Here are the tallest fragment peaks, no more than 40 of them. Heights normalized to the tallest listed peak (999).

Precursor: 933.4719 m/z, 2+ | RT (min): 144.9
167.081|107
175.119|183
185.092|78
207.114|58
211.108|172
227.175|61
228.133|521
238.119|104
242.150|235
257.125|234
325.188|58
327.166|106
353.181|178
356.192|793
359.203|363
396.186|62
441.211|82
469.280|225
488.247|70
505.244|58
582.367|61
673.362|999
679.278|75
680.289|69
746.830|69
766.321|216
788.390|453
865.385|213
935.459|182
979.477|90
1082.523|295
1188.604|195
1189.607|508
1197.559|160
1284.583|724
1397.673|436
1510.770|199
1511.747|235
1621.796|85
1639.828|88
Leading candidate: VQQLLSDFFN(+0.98)GKEPSR
Probability correct: 99%
Alternative assignments: none close
Explained intensity: 73%
Precursor neutral mass: 1864.929 Da
Order not fixed by the main ion series: V1-Q2, G11-K12, P14-S15
Identified fragments:
- 673.36: y6
- 356.19: b3
- 1284.58: y11
- 228.13: b2
- 788.39: y7
- 1397.67: y12
- 359.20: y3
- 1082.52: y9
- 242.15: int(QL)
- 257.13: int(QQ)
- 469.28: b4
- 1510.77: y13
- 175.12: y1
- 935.46: y8
- 211.11: b2-NH3
- 1197.56: y10
- 167.08: int(PS-H2O)
- 1621.80: y14-NH3
- 185.09: int(PS)
- 488.25: y4
- 582.37: b5
- 227.18: int(LL)

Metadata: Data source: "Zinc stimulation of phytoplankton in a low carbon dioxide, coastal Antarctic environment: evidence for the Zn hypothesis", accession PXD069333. Digestion: trypsin. The mass spectrometer was Orbitrap Fusion.